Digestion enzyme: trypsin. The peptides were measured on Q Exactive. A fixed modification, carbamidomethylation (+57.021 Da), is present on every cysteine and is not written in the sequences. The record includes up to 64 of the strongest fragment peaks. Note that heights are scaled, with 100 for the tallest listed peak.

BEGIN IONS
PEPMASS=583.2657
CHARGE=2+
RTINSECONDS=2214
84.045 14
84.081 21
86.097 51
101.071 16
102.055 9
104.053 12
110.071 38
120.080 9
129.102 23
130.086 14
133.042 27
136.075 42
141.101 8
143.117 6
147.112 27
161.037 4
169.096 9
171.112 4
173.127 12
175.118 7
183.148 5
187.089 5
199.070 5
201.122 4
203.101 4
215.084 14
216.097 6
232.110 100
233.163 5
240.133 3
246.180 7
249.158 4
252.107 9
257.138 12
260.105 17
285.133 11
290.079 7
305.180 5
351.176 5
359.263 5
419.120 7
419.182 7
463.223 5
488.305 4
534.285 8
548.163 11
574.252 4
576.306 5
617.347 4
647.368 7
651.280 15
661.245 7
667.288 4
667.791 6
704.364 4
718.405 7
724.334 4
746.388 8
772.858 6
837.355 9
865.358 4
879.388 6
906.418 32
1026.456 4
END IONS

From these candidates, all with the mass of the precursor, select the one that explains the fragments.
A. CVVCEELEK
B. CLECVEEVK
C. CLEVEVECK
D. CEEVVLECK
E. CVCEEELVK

CVCEEELVK, candidate E.

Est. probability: 99%
Fragment annotation: a2 = 232.110, immonium L/I = 86.097, y7 = 906.418, y1 = 147.112, a1 = 133.042, y1-H2O = 129.102, immonium K-NH3 = 84.081, b2 = 260.105, y1-NH3 = 130.086, immonium E-H2O = 84.045, CEEE internal = 548.163, immonium E = 102.055, y6 = 746.388, y2 = 246.180, CEE internal = 419.120, y3 = 359.263, y5 = 617.347, parent-H2O^2 = 574.252, y4 = 488.305